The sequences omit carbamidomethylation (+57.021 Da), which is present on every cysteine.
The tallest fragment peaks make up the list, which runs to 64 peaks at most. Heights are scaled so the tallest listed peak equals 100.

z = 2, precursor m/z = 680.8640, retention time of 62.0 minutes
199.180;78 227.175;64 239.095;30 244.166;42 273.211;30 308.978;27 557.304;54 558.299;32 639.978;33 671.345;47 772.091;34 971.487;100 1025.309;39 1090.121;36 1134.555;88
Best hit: ILYGGSVNPQNAK
Probability correct: 90%
Modifications: none
Molecular formula: C60H97N17O19
Precursor mass error: -0.9 ppm
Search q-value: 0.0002
Organism: Aquifex aeolicus
Order not shown by the fragments: G4-V7, P9-K13
Assigned peaks: 557.304 -> y5; 671.345 -> y6; 971.487 -> y10; 1134.555 -> y11; 227.175 -> b2; 199.180 -> a2

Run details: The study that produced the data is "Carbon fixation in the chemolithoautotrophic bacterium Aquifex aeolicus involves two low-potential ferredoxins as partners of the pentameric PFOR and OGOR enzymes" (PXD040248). Species of origin: Aquifex aeolicus. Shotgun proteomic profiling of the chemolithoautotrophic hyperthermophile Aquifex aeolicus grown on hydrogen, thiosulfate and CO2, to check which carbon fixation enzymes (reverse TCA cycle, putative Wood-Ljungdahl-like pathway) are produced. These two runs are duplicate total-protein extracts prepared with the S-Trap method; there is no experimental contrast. Experimental condition: strain: VF5; material: cells; medium: SME mineral medium with H2/CO2 and thiosulfate; time: late exponential phase; extract: soluble fraction. The enzyme used for digestion was trypsin. Spectra were acquired by HCD fragmentation; the instrument was Q Exactive.